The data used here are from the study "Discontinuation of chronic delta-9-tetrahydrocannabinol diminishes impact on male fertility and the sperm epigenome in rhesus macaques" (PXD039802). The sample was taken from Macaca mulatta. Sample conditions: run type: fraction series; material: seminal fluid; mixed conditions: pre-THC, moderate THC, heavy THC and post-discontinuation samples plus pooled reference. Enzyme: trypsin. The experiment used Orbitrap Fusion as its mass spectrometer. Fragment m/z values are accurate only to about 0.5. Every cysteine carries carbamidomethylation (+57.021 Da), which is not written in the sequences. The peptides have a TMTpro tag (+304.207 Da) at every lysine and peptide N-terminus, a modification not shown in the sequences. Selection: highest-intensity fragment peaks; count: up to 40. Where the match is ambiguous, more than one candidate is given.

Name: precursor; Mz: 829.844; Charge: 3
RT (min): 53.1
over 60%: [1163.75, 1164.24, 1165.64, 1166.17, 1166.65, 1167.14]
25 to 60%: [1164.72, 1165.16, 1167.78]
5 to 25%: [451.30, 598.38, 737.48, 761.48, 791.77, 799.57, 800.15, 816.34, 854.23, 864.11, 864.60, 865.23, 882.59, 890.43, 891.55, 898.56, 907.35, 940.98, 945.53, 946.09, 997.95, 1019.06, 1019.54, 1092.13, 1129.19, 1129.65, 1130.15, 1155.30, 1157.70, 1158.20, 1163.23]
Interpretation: KVSQNKEYFK
Est. probability: 0.90
Runners-up: nothing close
PTMs: only the fixed ones
Intensity explained: 20%
Cleavages seen: 6 of 9
Residues the ladder does not order: V2-N5
Explained peaks: 451.30 = y1; 598.38 = y2; 761.48 = y3; 890.43 = y4; 737.48 = b1; 1165.64 = b5; 799.57 = b6^2; 864.11 = b7^2; 945.53 = b8^2; 1019.06 = b9^2